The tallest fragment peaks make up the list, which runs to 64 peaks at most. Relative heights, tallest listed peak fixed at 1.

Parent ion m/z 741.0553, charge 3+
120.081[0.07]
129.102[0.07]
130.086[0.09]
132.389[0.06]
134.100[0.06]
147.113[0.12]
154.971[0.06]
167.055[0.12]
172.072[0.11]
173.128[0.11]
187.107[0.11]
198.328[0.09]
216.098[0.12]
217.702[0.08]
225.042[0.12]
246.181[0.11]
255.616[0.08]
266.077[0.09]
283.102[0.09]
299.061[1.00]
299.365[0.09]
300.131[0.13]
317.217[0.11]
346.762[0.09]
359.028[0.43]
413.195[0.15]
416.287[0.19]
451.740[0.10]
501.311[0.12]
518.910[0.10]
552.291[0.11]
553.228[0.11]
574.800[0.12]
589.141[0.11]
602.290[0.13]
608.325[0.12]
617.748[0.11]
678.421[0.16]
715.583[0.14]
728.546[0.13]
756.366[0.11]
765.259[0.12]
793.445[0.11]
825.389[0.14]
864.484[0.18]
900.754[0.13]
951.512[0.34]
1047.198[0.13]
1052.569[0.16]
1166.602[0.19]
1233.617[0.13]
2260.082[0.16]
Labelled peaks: 147.113 (y1), 246.181 (y2), 317.217 (y3), 416.287 (y4), 678.421 (y6), 793.445 (y7), 864.484 (y8), 951.512 (y9), 1052.569 (y10), 1166.602 (y11), 172.072 (b2), 300.131 (b3), 756.366 (b7), 129.102 (y1-H2O), 130.086 (y1-NH3), 574.800 (y11-H2O++), 283.102 (b3-NH3), 825.389 (b8-H2O)
Match: NGQQTNISLVNTSADYVVAVK (prob. 0.99)
Formula: C95H157N27O34
Calculated monoisotopic mass: 2220.1386 Da
Error: +2.4 ppm
Explained intensity: 34%
Cleavages seen: 13 of 20
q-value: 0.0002
Protein match: Uncharacterized protein (THSYN_28855, A0A2K8UG91)
Residues: 29-49
Taxon: Candidatus Thiodictyon
Order not shown by the fragments: N1-G2, Q4-I7, S8-V10, Y16-V17

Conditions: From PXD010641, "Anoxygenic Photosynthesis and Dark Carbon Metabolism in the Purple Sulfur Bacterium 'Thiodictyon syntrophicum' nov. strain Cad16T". The sample originates from Candidatus Thiodictyon syntrophicum str. Cad16. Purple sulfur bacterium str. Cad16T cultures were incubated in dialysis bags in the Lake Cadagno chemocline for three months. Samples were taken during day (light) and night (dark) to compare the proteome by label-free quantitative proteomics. Sample details: strain: Cad16T; genome: GCA_002813775.1; material: cells from in situ dialysis bag culture; medium: autotrophic Pfennig's medium II; setting: Lake Cadagno chemocline, in situ. Protease: trypsin. Data were collected with HCD fragmentation on Q Exactive.